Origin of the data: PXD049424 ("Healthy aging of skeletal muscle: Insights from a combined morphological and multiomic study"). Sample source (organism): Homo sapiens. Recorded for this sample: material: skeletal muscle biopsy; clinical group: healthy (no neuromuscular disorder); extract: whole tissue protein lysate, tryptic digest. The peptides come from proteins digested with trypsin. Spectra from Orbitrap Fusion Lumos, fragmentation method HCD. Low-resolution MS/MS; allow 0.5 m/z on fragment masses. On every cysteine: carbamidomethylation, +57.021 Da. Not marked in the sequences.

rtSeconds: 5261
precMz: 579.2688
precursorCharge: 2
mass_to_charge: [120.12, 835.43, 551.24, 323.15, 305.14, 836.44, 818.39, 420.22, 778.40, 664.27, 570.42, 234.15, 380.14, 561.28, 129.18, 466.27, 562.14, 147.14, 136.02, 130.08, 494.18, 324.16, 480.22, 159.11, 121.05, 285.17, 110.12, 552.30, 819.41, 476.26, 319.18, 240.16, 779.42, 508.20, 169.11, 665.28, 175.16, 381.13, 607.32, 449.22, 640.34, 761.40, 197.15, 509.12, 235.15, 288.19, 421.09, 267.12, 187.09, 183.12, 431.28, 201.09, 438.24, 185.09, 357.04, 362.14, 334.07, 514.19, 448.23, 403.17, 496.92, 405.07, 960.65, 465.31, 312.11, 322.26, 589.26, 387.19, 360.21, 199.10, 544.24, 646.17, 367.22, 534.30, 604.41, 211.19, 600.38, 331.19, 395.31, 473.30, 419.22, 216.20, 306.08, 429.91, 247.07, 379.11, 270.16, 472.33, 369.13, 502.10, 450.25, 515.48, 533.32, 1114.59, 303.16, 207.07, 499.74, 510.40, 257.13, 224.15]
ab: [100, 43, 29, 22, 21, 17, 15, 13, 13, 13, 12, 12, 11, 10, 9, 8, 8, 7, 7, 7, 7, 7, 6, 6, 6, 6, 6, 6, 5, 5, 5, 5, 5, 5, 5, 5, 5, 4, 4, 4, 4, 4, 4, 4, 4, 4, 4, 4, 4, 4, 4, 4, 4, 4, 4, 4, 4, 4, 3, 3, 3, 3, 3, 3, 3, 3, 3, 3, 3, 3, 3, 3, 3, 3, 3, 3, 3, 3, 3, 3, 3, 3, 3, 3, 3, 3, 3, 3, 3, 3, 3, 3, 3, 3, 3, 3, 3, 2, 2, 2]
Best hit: (+27.99)-FFGNLMDASK
Reliability: 0.80
Fragment matches:
120.12 Imm-F
835.43 y8
551.24 y5
323.15 b2
305.14 y3 or b2-H2O
836.44 y8 13C
818.39 y8-NH3
420.22 y4
778.40 y7
664.27 y6
570.42 parent-H2O^2+
234.15 y2
380.14 b3
129.18 y1-H2O
466.27 a4
147.14 y1
494.18 b4
552.30 y5 13C
819.41 y8-NH3 13C
476.26 b4-H2O
779.42 y7 13C
665.28 y6 13C
607.32 b5
761.40 y7-NH3
288.19 y3-NH3
421.09 y4 13C
362.14 b3-H2O
403.17 y4-NH3
589.26 b5-H2O
533.32 y5-H2O